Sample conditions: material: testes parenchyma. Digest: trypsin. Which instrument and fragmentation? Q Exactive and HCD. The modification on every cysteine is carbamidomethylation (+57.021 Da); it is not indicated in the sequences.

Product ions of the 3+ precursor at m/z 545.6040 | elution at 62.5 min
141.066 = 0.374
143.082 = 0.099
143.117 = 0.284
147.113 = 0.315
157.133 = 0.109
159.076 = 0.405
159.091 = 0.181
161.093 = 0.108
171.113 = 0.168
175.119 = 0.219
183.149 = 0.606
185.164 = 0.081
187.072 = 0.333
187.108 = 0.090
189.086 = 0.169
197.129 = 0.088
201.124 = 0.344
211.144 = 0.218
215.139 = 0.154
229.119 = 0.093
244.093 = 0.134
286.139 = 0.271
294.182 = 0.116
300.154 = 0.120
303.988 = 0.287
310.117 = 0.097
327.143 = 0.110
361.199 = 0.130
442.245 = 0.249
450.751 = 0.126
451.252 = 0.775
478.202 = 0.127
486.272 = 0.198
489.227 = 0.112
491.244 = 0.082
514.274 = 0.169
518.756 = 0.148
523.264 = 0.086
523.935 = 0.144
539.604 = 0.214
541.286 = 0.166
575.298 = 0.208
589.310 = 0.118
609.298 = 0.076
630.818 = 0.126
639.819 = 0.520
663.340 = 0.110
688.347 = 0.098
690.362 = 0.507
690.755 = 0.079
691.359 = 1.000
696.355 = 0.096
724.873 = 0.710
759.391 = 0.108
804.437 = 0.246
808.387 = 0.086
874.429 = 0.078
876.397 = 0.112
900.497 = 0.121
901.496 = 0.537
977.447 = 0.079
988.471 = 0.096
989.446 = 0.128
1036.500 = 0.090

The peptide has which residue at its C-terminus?
Lysine, K.

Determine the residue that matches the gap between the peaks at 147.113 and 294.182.
Spacing 147.069 -> phenylalanine (F), residue mass 147.068.

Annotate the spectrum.
147.113  y1
294.182  y2
808.387  y6
1036.500  y8
518.756  y8++
575.298  y9++
639.819  y10++
696.355  y11++
724.873  y12++
187.072  b2
244.093  b3
630.818  y10-H2O++
159.076  a2
539.604  parent-H2O+++
300.154  int(EGI)

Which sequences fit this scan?
GEGIEILDRDENFK
Reliability: confident
Other candidates: none in contention

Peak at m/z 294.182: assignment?
At m/z 294.182 the ion is y2, which denotes the last 2 residues (FK), charge 1+.

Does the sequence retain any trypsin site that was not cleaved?
Yes: after R9 (1 in all).

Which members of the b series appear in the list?
b2 and b3.

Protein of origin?
PPFIA binding protein 1 (PPFIBP1, A0A3Q1LXE1), residues 262 to 275.